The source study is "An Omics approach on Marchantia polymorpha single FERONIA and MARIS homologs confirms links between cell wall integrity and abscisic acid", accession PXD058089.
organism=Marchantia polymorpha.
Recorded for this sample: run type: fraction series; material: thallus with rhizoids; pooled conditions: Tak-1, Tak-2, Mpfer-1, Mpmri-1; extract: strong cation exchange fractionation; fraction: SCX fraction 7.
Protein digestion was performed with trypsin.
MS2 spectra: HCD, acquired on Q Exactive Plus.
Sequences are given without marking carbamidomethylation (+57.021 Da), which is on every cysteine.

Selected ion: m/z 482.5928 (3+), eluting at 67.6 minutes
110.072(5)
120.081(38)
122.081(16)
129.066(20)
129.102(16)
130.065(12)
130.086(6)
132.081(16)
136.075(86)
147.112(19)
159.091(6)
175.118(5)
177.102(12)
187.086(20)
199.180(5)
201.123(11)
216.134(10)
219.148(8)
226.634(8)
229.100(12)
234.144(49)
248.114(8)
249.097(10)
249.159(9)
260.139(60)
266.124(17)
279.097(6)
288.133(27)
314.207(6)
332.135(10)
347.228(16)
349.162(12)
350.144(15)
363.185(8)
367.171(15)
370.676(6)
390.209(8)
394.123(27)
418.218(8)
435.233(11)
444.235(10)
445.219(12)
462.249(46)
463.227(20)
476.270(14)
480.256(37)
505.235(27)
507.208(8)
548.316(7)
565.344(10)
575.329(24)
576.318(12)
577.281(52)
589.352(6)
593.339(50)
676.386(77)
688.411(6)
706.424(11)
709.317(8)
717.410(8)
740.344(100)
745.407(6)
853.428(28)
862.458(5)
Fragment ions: y(1) +K (147.112) | y(2) +S (234.144) | y(3) +L (347.228) | y(5) +DD (577.281) | y(6) +Y (740.344) | y(6)++ (370.676) | y(7) +I (853.428) | b(2) +QH (266.124) | b(3) +T (367.171) | b(4) +L (480.256) | b(5) +I (593.339) | b(6) +I (706.424) | y(1)-H2O (129.102) | y(1)-NH3 (130.086) | y(2)-H2O (216.134) | b(2)-H2O (248.114) | b(2)-NH3 (249.097) | b(3)-H2O (349.162) | b(3)-NH3 (350.144) | b(4)-NH3 (463.227) | b(5)-H2O (575.329) | b(5)-NH3 (576.318) | b(6)-H2O (688.411) | a(5) (565.344) | internal LS (201.123) | internal YD (279.097) | internal YDD (394.123) | internal IYDD (507.208) | Imm-H (110.072) | Imm-Y (136.075)
Ranking:
#1 QHTLIIYDDLSK | 99%
Modifications: none; Molecular formula: C65H104N16O21; Monoisotopic mass: 1444.7562 Da; Error: +0.3 ppm; Intensity explained: 56%; Cleavages seen: 9 of 11
Likely also present: TWSILESK, 2+, precursor 482.26. Ions: b(2) (288.133) | y(3) (363.185) | y(4) (476.270) | y(5) (589.352) | y(6) (676.386)